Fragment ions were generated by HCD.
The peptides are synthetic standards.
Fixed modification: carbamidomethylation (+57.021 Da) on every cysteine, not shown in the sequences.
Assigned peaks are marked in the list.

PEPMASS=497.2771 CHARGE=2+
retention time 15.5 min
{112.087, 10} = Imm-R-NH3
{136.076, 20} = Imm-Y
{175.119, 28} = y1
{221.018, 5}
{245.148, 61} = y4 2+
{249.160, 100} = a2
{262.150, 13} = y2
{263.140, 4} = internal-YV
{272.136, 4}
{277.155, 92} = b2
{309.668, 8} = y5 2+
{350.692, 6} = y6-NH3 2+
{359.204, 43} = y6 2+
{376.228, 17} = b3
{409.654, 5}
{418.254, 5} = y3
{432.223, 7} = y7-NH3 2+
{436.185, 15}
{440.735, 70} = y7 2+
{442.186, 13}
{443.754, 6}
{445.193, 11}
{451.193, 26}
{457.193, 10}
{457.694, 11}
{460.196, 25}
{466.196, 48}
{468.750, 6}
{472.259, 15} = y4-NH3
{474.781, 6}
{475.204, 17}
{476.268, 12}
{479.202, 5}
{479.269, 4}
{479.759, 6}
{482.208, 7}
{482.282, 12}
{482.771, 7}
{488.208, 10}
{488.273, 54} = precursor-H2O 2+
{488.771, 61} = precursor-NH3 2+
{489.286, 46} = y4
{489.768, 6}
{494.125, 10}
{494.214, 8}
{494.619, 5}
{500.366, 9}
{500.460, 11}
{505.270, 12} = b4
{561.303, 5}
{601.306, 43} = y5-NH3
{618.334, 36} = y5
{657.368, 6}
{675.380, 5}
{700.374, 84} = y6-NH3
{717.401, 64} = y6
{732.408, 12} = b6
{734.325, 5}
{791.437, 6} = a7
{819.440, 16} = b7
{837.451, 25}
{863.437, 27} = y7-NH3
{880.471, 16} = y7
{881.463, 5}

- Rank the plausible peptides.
  #1 IYVEARSR [confident]

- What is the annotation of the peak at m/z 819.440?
  It is b7 at m/z 819.440: the first 7 residues (IYVEARS), charge 1+.

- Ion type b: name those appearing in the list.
  b2, b3, b4, b6 and b7.

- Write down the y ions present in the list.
  y1, y2, y3, y4, y5, y6 and y7.

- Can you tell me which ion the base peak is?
  The peak at m/z 249.160 is assigned to a2, which represents the first 2 residues (IY), charge 1+, minus CO.